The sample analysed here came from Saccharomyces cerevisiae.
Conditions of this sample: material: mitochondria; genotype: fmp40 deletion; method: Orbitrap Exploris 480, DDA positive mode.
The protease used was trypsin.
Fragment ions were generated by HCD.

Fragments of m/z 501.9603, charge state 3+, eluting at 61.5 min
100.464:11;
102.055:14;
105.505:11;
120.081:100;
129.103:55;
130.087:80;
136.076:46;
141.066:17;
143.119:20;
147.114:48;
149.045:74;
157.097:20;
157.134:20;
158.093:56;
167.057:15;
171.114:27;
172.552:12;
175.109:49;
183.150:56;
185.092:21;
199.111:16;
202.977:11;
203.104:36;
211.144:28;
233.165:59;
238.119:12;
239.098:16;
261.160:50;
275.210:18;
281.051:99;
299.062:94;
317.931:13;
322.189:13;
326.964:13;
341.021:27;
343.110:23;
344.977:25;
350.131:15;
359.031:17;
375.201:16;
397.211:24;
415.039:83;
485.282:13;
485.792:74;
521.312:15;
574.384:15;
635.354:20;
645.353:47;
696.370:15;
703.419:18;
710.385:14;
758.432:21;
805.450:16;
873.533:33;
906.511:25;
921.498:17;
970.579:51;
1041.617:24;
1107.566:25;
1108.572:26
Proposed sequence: TTFLAPGLEWIKK, probability 99%
Mods: none; Mass error: +6.2 ppm; Bonds covered: 7 of 12; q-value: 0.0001; Source protein: Alanine aminotransferase, mitochondrial (ALT1, P52893); Position in protein: 566-578; Measured neutral mass: 1502.859 Da
Peak annotations:
| m/z | ion |
|---|---|
| 102.055 | immonium E |
| 120.081 | immonium F |
| 129.103 | y1-H2O |
| 130.087 | y1-NH3 |
| 147.114 | y1 |
| 175.109 | a2 |
| 185.092 | b2-H2O |
| 203.104 | b2 |
| 275.210 | y2 |
| 397.211 | int(PGLE) |
| 485.792 | y8(2+) |
| 521.312 | y9(2+) |
| 703.419 | y5 |
| 873.533 | y7 |
| 970.579 | y8 |
| 1041.617 | y9 |